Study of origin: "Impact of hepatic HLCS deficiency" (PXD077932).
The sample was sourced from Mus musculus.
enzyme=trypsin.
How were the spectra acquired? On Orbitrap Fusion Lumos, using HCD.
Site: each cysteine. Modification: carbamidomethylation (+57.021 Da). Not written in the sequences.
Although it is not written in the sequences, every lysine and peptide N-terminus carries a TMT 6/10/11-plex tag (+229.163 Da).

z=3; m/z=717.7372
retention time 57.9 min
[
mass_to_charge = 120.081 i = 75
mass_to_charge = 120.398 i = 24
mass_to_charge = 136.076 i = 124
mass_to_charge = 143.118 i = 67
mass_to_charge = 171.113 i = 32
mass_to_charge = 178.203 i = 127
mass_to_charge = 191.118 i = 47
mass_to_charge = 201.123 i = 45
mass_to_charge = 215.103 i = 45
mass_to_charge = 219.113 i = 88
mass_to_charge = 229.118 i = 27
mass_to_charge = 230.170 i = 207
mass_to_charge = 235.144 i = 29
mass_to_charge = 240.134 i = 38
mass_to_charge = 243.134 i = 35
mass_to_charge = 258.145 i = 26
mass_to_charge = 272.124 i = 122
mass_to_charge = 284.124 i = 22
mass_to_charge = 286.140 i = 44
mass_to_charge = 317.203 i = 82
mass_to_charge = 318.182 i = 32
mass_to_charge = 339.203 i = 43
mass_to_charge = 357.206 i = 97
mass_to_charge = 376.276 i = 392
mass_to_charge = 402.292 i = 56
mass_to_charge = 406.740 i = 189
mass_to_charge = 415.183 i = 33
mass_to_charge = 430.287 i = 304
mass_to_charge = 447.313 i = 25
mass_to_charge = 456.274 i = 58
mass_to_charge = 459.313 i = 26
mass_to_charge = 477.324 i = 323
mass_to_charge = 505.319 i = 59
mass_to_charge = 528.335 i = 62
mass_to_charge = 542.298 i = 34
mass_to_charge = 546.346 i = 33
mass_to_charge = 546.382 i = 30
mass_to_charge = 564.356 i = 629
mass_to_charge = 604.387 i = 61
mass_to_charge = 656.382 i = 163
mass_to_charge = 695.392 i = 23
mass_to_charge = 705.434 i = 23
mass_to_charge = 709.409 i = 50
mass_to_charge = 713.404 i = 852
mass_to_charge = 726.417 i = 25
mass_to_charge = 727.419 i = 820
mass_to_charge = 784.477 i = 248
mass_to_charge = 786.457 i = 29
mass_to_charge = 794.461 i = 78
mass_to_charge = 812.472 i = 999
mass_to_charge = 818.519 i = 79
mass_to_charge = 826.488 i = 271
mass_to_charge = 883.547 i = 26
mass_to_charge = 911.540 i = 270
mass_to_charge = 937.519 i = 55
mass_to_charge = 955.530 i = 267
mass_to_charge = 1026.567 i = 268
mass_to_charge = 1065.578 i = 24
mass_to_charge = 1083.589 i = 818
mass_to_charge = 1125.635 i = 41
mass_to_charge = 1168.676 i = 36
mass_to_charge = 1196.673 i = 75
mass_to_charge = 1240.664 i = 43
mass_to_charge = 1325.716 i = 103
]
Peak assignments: y1 +K = 376.276 | y2 +T = 477.324 | y3 +S = 564.356 | y4 +Y = 727.419 | y5 +V = 826.488 | y6 +E = 955.530 | y8 +GI = 1125.635 | y9 +D = 1240.664 | b1 +S = 317.203 | b2 +L = 430.287 | b4 +PE = 656.382 | b5 +G = 713.404 | b6 +V = 812.472 | b7 +V = 911.540 | b8 +D = 1026.567 | b9 +G = 1083.589 | b10 +I = 1196.673 | b11 +E = 1325.716 | y2-H2O = 459.313 | y3-H2O = 546.346 | y4-H2O = 709.409 | y6-H2O = 937.519 | b5-H2O = 695.392 | b6-H2O = 794.461 | b9-H2O = 1065.578 | a2 = 402.292 | a6 = 784.477 | a7 = 883.547 | a10 = 1168.676 | int. GI-CO = 143.118 | int. GI = 171.113 | int. EV-CO = 201.123 | int. VD = 215.103 | int. EV = 229.118 | int. IE = 243.134 | int. VDG = 272.124 | int. PEG = 284.124 | int. EGV = 286.140 | int. DGIE = 415.183 | Imm-Y = 136.076 | intact tag = 230.170
Sequence: SLPEGVVDGIEVYSTK
P(correct): 99%
Modified residues: only the fixed ones
Calculated mass: 2150.1876 Da
Bonds covered: 14 of 15
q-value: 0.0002
Stretches of unproven order: P3-E4